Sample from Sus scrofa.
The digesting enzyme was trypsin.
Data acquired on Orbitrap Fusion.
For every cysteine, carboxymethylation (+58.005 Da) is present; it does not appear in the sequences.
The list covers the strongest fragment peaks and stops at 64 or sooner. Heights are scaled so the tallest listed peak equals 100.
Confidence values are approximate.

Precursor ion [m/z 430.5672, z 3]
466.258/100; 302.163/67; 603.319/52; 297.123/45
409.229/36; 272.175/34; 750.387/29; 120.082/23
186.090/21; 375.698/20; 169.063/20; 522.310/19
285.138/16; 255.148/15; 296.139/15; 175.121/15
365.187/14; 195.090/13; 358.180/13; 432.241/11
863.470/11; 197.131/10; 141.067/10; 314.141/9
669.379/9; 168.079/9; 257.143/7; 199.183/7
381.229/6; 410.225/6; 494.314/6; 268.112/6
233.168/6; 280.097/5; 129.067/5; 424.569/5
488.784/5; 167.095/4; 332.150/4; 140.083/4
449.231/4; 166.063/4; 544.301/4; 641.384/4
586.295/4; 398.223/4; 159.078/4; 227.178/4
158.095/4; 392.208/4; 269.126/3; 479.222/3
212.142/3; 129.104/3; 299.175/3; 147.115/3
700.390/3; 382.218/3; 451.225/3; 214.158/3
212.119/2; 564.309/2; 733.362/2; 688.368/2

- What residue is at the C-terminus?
  Arginine, symbol R.

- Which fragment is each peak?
  175.12 y(1) +R; 272.18 y(2) +P; 466.26 y(4) +GH; 603.32 y(5) +H; 302.16 y(5)++; 750.39 y(6) +F; 375.70 y(6)++; 863.47 y(7) +L; 432.24 y(7)++; 488.78 y(8)++ +L; 186.09 b(2) +QG; 255.15 y(2)-NH3; 392.21 y(3)-NH3; 449.23 y(4)-NH3; 586.30 y(5)-NH3; 733.36 y(6)-NH3; 544.30 y(9)-NH3++; 168.08 b(2)-H2O; 169.06 b(2)-NH3; 296.14 b(3)-H2O; 297.12 b(3)-NH3; 522.31 b(5)-H2O; 669.38 b(6)-H2O; 158.10 a(2); 424.57 p-H2O+++; 167.10 internal-HG-CO; 195.09 internal-HG; 199.18 internal-LL-CO; 227.18 internal-LL; 257.14 internal-FH-CO; 285.14 internal-FH; 299.18 internal-GQL; 332.15 internal-HGH; 398.22 internal-LFH; 479.22 internal-FHGH; 120.08 imm. F

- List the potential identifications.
  QGQLLFHGHPR, 0.99

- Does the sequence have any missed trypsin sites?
  None present.